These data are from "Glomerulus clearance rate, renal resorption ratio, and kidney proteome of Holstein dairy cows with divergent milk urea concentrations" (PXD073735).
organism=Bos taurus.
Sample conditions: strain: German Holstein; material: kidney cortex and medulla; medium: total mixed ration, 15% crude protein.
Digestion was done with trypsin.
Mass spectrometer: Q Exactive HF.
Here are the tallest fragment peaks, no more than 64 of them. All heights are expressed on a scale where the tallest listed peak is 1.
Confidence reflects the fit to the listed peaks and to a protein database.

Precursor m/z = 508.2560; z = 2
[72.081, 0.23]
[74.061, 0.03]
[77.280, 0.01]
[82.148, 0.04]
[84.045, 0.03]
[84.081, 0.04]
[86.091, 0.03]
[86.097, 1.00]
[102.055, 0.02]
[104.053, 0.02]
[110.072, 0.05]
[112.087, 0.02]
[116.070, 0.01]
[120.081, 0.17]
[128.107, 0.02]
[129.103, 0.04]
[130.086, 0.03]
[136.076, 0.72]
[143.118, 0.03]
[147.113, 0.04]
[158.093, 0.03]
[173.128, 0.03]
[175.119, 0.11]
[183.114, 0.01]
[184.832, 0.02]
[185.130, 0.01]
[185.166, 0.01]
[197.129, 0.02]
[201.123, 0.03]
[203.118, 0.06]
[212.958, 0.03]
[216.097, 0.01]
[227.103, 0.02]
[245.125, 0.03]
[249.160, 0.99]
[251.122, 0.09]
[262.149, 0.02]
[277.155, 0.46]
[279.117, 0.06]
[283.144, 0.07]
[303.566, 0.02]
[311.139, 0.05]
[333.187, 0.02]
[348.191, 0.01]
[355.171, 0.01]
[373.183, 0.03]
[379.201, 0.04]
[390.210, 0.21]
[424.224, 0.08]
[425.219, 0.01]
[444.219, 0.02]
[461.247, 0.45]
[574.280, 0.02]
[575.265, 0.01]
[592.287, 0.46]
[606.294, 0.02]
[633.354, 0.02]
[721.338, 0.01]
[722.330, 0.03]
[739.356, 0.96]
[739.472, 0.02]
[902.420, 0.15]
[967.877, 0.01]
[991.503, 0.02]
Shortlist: {"IYFMAGASR": "very high"}
Modified residues: none | Theoretical neutral mass: 1014.4957 Da | Precursor mass error: +1.7 ppm | Backbone bonds with an ion: 8 of 8 | Protein match: Endoplasmin (HSP90B1, Q95M18) | Residues: 538-546 | Taxon: Bos taurus | Observed mass: 1014.497 Da | Stretches of unproven order: none
Fragment assignments:
- 86.097: Imm-L/I
- 249.160: a2
- 739.356: y7
- 136.076: Imm-Y
- 277.155: b2
- 592.287: y6
- 461.247: y5
- 390.210: y4
- 120.081: Imm-F
- 902.420: y8
- 175.119: y1
- 251.122: int. FM-CO
- 424.224: b3
- 283.144: int. YF-CO
- 279.117: int. FM
- 311.139: int. YF
- 722.330: y7-NH3
- 373.183: y4-NH3
- 245.125: y2-NH3
- 158.093: y1-NH3
- 262.149: y2
- 112.087: Imm-R-NH3
- 333.187: y3
- 104.053: Imm-M
- 444.219: y5-NH3
- 574.280: y6-H2O
- 216.097: int. GAS
- 575.265: y6-NH3
- 721.338: y7-H2O